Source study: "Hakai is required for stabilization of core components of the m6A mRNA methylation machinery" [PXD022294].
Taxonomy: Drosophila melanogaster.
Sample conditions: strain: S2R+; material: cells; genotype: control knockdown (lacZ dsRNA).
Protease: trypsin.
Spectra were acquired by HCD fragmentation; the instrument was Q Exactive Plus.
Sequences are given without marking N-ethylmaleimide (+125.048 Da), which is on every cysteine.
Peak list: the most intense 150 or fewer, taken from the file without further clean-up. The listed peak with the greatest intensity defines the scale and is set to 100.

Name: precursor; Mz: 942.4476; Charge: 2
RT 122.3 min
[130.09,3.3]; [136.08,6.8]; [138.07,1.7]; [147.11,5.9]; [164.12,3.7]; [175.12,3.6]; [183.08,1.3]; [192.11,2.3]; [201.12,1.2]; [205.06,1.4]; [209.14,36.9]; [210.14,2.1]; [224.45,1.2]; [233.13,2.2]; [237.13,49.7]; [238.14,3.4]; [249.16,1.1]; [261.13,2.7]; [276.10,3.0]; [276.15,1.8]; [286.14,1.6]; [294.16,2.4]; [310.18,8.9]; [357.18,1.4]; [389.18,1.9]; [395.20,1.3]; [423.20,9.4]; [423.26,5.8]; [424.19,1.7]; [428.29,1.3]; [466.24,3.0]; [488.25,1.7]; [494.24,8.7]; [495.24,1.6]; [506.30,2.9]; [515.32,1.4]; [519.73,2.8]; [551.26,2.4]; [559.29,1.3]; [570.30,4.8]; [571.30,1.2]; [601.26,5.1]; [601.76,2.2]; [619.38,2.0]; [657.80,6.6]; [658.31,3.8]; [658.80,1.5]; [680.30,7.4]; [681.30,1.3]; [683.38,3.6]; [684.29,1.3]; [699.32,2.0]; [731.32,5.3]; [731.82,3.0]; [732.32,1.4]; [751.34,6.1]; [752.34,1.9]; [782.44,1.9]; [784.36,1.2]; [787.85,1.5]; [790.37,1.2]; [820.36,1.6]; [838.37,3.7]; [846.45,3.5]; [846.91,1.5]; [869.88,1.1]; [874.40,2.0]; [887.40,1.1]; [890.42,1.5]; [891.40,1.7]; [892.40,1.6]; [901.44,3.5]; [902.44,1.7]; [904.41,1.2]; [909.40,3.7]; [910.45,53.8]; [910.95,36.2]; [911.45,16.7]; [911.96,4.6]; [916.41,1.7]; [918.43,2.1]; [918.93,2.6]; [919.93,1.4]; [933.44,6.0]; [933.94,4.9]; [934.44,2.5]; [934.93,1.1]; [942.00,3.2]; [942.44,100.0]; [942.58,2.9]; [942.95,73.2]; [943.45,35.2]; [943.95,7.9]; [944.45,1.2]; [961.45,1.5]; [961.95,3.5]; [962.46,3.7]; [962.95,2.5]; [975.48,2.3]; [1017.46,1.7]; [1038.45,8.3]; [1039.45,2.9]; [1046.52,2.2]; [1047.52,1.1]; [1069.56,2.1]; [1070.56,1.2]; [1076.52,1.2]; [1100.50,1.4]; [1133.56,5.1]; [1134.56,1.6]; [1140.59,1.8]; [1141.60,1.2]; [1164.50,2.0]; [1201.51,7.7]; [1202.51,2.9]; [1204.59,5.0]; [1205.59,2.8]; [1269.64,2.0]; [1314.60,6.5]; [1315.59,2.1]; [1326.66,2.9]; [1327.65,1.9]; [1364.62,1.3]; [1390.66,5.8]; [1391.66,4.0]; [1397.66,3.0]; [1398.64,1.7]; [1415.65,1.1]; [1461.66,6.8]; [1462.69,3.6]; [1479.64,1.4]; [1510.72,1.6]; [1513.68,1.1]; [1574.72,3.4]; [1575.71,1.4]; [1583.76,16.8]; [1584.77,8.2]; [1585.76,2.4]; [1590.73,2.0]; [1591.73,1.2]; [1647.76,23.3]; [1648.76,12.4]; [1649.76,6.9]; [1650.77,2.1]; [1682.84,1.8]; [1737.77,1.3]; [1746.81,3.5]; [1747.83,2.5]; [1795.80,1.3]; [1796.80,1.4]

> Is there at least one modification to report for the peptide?
Modified: yes (oxidation on M14).

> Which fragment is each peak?
147.11 y1 +K | 310.18 y2 +Y | 423.26 y3 +L | 570.30 y4 +M(ox) | 683.38 y5 +L | 846.45 y6 +Y | 975.48 y7 +E | 1046.52 y8 +A | 1133.56 y9 +S | 1204.59 y10 +A | 1390.66 y12 +GE | 1590.73 y14 +EA | 1647.76 y15 +G | 237.13 b2 +HV | 294.16 b3 +G | 423.20 b4 +E | 494.24 b5 +A | 551.26 b6 +G | 680.30 b7 +E | 751.34 b8 +A | 838.37 b9 +S | 909.40 b10 +A | 1038.45 b11 +E | 519.73 b11(2+) | 1201.51 b12 +Y | 601.26 b12(2+) | 1314.60 b13 +L | 657.80 b13(2+) | 731.32 b14(2+) +M(ox) | 1574.72 b15 +L | 787.85 b15(2+) | 1737.77 b16 +Y | 130.09 y1-NH3 | 506.30 y4-CH4SO | 619.38 y5-CH4SO | 782.44 y6-CH4SO | 1069.56 y9-CH4SO | 1140.59 y10-CH4SO | 1269.64 y11-CH4SO | 1326.66 y12-CH4SO | 1583.76 y15-CH4SO | 1682.84 y16-CH4SO | 276.15 b3-H2O | 820.36 b9-H2O | 891.40 b10-H2O | 1510.72 b15-CH4SO | 209.14 a2 | 395.20 a4 | 466.24 a5 | 910.45 prec-CH4SO(2+) | 933.44 prec-H2O(2+) | 942.44 prec(2+) | 233.13 internal LM(ox)-CO | 261.13 internal LM(ox) | 286.14 internal VGE | 357.18 internal VGEA | 424.19 internal YLM(ox) | 136.08 immonium Y | 210.14 a2 iso1 | 238.14 b2 iso1 | 495.24 b5 iso1 | 571.30 y4 iso1 | 601.76 b12(2+) iso1 | 658.31 b13(2+) iso1 | 658.80 b13(2+) iso2 | 681.30 b7 iso1 | 731.82 b14(2+) iso1 | 732.32 b14(2+) iso2 | 752.34 b8 iso1 | 892.40 b10-H2O iso1 | 910.95 prec-CH4SO(2+) iso1 | 911.45 prec-CH4SO(2+) iso2 | 911.96 prec-CH4SO(2+) iso3 | 933.94 prec-H2O(2+) iso1 | 934.44 prec-H2O(2+) iso2 | 942.95 prec(2+) iso1 | 943.45 prec(2+) iso2 | 943.95 prec(2+) iso3 | 1039.45 b11 iso1 | 1047.52 y8 iso1 | 1070.56 y9-CH4SO iso1 | 1134.56 y9 iso1 | 1141.60 y10-CH4SO iso1 | 1202.51 b12 iso1 | 1205.59 y10 iso1 | 1315.59 b13 iso1 | 1327.65 y12-CH4SO iso1 | 1391.66 y12 iso1 | 1584.77 y15-CH4SO iso1 | 1585.76 y15-CH4SO iso2 | 1591.73 y14 iso1 | 1648.76 y15 iso1 | 1649.76 y15 iso2 | 1650.77 y15 iso3

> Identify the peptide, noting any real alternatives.
HVGEAGEASAEYLM(ox)LYK
Estimated confidence: 99%

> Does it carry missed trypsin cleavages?
No missed cleavages.

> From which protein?
Protein purity of essence (poe, Q9VLT5), residues 4298 to 4314.

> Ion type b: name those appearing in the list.
b2, b3, b4, b5, b6, b7, b8, b9, b10, b11, b12, b13, b14, b15 and b16.

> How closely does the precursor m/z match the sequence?
The computed m/z is 942.4458; the error is therefore +1.9 ppm.